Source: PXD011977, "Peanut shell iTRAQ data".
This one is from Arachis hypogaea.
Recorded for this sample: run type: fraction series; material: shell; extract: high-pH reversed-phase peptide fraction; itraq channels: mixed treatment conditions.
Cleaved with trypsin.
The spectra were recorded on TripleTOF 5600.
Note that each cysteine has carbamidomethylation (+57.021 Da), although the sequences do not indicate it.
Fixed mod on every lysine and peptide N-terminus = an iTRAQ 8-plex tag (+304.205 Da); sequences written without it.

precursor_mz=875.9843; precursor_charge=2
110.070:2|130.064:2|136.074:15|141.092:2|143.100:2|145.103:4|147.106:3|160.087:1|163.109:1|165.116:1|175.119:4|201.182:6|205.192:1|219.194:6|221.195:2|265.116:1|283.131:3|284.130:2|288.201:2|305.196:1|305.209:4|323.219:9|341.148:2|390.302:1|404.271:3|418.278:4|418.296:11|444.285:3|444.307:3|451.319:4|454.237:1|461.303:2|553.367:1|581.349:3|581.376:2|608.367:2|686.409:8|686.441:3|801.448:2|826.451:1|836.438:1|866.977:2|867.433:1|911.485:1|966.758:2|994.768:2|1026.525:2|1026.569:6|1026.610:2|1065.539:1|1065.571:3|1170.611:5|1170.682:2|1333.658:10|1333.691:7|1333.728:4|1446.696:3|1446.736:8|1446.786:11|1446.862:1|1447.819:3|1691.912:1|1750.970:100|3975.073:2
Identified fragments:
ion	m/z
y1	175.12
y2	288.20
y4	444.29
y6	686.41
y7	801.45
y9	1026.57
y11	1170.61
y12	1333.66
b1	418.30
b2	581.35
b7	1065.54
y8-H2O	911.49
b11-NH3	1446.74
a1	390.30
a2	553.37
prec-H2O 2+	866.98
imm Y	136.07
tag ion	305.21
Peptide candidates:
- LYGSPQDIEGVIR | 99%
Modified residues: only the fixed ones; Molecular formula: C71[13C]7H127N20[15N]O24; Precursor mass error: -1.6 ppm; Explained intensity: 29%; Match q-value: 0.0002; Source protein: Uncharacterized protein (Ahy_B03g062802, A0A444ZVR5); Position in protein: 1454-1466; Organism: Arachis hypogaea